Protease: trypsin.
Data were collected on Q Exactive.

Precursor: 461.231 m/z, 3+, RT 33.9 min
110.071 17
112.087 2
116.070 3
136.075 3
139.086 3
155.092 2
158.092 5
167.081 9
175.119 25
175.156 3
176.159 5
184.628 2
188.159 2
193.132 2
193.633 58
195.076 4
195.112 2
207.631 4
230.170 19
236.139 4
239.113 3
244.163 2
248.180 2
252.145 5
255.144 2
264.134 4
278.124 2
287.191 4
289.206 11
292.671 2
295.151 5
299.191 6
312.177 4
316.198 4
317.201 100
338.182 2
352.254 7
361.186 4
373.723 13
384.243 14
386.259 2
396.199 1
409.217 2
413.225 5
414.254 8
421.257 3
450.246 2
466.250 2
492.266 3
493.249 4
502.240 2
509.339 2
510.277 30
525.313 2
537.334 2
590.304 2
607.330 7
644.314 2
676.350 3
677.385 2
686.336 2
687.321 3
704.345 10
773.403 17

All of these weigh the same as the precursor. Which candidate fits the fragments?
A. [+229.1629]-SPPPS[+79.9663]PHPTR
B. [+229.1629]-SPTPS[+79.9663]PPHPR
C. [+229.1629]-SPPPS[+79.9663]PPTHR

It's C: [+229.1629]-SPPPS[+79.9663]PPTHR.

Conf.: very high, 99%
Labelled peaks: 110.071 -> imm H, 112.087 -> imm R-NH3, 158.092 -> y1-NH3, 175.119 -> y1, 195.112 -> internal-PP, 230.170 -> whole tag, 239.113 -> internal-TH, 289.206 -> a1, 295.151 -> y2-NH3, 312.177 -> y2, 317.201 -> b1, 386.259 -> a2, 396.199 -> y3-NH3, 413.225 -> y3, 414.254 -> b2, 492.266 -> y4-H2O, 493.249 -> y4-NH3, 510.277 -> y4, 590.304 -> y5-NH3, 607.330 -> y5, 676.350 -> y6-H3PO4, 677.385 -> b5-H3PO4, 773.403 -> y7-H3PO4